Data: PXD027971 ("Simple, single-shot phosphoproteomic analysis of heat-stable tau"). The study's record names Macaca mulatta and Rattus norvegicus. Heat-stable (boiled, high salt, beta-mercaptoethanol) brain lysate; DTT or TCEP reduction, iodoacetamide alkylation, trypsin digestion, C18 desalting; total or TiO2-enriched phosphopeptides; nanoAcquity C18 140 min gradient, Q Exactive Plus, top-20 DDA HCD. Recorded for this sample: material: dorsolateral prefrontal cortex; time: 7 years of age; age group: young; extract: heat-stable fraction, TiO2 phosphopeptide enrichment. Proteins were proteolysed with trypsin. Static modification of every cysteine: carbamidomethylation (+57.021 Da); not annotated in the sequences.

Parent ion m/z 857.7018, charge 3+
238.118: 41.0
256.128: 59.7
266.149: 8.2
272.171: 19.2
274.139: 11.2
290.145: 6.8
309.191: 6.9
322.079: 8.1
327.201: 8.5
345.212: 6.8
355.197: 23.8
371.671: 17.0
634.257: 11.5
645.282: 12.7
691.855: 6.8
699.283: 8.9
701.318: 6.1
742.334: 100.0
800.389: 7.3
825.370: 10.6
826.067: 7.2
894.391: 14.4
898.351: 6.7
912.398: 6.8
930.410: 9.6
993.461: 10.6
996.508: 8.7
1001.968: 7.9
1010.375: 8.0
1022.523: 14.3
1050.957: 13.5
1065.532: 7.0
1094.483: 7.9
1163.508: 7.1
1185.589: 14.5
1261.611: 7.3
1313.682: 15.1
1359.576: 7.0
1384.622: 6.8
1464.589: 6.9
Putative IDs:
#1 ATTVPGSPSKT(ph)PEEVST(ph)PPEEDR - 0.25
#2 ATTVPGSPS(ph)KTPEEVST(ph)PPEEDR - 0.15
#3 ATTVPGS(ph)PSKTPEEVST(ph)PPEEDR - 0.15
#4 ATTVPGSPSKT(ph)PEEVS(ph)TPPEEDR - 0.10
#5 another sequence or form - 0.35
Labelled peaks (top candidate): 256.128: b3-H2O+, 274.139: b3+, 290.145: y2+, 355.197: b4-H2O+, 371.671: y6++, 645.282: y5+, 742.334: y6+, 825.370: y7-H3PO4+, 912.398: y8-H3PO4+, 930.410: y16-H3PO4++, 1010.375: y8+, 1050.957: y19-H3PO4++, 1464.589: y12+